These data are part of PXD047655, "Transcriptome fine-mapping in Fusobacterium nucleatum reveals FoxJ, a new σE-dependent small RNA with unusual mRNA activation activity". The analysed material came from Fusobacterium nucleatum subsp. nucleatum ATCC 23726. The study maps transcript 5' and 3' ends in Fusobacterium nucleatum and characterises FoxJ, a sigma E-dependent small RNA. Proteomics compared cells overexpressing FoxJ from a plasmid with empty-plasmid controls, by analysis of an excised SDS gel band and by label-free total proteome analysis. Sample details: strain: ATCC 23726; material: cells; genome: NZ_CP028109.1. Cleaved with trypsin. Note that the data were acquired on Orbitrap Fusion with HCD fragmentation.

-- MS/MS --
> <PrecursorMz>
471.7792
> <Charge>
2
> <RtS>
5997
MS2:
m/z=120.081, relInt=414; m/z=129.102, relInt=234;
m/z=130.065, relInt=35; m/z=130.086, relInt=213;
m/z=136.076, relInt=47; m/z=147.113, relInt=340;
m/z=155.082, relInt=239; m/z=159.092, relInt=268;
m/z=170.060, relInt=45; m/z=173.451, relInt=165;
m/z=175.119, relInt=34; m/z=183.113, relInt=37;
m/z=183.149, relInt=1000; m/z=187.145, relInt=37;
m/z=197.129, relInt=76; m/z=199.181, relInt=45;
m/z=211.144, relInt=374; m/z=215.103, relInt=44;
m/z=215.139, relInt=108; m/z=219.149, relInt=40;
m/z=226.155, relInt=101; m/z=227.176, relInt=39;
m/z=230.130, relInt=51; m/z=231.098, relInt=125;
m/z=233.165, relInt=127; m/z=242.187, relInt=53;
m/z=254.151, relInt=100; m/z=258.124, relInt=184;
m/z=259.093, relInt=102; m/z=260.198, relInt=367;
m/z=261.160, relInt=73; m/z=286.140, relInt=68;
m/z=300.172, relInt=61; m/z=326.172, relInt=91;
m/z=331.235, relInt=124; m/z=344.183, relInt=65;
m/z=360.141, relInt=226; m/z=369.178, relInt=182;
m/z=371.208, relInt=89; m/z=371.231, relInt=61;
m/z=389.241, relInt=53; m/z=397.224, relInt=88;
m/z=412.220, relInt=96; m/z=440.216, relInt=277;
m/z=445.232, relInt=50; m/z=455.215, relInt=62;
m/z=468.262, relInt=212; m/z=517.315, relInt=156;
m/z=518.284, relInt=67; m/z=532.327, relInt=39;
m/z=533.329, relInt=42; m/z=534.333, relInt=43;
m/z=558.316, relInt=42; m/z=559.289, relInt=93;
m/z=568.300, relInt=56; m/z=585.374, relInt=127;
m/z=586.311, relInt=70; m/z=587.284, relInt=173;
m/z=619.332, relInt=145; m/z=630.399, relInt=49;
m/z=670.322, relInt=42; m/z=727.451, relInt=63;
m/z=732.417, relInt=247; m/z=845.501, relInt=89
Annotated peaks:
147.11: y1 +K
260.20: y2 +I
389.24: y3 +E
518.28: y4 +E
619.33: y5 +T
732.42: y6 +L
845.50: y7 +I
211.14: b2 +PI
129.10: y1-H2O
130.09: y1-NH3
242.19: y2-H2O
371.23: y3-H2O
183.15: a2
326.17: internal-LTE-H2O
344.18: internal-LTE
360.14: internal-TEE
Putative peptide: PILTEEIK, firm, 99%
Modifications: none
Theoretical neutral mass: 941.5433 Da
Precursor mass error: +0.5 ppm
Explained intensity: 43%
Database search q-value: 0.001
Source protein: Electron transfer flavoprotein FAD-binding domain protein (etfA, D5RDU7)
Species: Fusobacterium nucleatum
Neutral mass: 941.544 Da
Residues the ladder does not order: none